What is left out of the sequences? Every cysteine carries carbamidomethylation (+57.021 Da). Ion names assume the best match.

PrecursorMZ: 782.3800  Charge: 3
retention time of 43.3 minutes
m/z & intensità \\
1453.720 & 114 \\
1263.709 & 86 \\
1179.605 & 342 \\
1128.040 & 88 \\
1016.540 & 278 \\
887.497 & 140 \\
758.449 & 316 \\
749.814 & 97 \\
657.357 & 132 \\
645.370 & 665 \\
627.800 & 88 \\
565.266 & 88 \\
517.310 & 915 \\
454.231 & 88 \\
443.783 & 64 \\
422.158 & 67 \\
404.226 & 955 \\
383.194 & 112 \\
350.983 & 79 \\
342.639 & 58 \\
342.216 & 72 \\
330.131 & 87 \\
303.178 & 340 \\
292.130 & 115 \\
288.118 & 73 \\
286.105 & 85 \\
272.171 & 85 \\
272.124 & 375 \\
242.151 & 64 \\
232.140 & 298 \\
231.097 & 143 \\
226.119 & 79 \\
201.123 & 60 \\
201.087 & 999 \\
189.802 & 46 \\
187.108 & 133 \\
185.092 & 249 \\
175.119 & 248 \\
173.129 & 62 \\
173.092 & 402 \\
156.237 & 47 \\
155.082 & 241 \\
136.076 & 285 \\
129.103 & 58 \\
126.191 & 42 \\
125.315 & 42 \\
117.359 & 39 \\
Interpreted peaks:
y1 +R	175.12
y2 +G	232.14
y3 +A	303.18
y4 +T	404.23
y5 +I	517.31
y6 +Q	645.37
y7 +L	758.45
y8 +E	887.50
y9 +E	1016.54
y10 +Y	1179.61
int TA-18	155.08
int TA	173.09
int AE	201.09
int LQ	242.15
int AES	288.12
int YQ	292.13
int YEE	422.16
immonium Y	136.08
Top candidate: [Carbamyl]-EAESWYQTKYEELQITAGR
Match confidence: 0.65
Not ruled out: EAESWYQTK[Carbamyl]YEELQITAGR - 0.20
Positional isomers that this scan does not fully resolve.
Protein's organism: Homo sapiens

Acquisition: Species sampled: Homo sapiens. Precursors were fragmented using HCD.